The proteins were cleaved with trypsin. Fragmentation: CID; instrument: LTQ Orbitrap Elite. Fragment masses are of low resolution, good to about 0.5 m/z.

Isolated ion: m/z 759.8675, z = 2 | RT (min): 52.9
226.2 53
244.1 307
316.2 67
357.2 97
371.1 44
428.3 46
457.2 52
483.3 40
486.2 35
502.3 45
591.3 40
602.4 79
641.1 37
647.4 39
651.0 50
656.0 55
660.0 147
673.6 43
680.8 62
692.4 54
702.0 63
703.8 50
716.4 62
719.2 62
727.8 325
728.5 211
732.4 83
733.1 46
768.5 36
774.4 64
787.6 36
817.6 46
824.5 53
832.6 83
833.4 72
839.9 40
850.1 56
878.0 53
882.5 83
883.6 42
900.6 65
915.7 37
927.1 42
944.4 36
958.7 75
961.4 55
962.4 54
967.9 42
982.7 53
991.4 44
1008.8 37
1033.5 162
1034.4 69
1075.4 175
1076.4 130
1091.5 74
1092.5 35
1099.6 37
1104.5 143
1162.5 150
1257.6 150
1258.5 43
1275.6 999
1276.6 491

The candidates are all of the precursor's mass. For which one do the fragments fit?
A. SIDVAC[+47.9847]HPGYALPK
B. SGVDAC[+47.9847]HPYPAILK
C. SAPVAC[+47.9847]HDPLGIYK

Answer: A
b and y ion matches: 16 for A, 4 for B and 3 for C.

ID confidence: very likely
Peak identities: {"244.1": "y_2+ +PK", "357.2": "y_3+ +L", "428.3": "y_4+ +A", "591.3": "y_5+ +Y", "882.5": "y_8+ +HPG", "1033.5": "y_9+ +C[+47.9847]", "1104.5": "y_10+ +A", "602.4": "y_11++ +V", "660.0": "y_12++ +D", "716.4": "y_13++ +I", "316.2": "b_3+ +SID", "486.2": "b_5+ +VA", "774.4": "b_7+ +C[+47.9847]H", "1091.5": "b_10+ +PGY", "1162.5": "b_11+ +A", "1275.6": "b_12+ +L", "226.2": "y_2-H2O+", "728.5": "y_7-NH3+", "1257.6": "b_12-H2O+", "883.6": "y_8+ isotope", "1034.4": "y_9+ isotope", "1092.5": "b_10+ isotope", "1258.5": "b_12-H2O+ isotope", "1276.6": "b_12+ isotope"}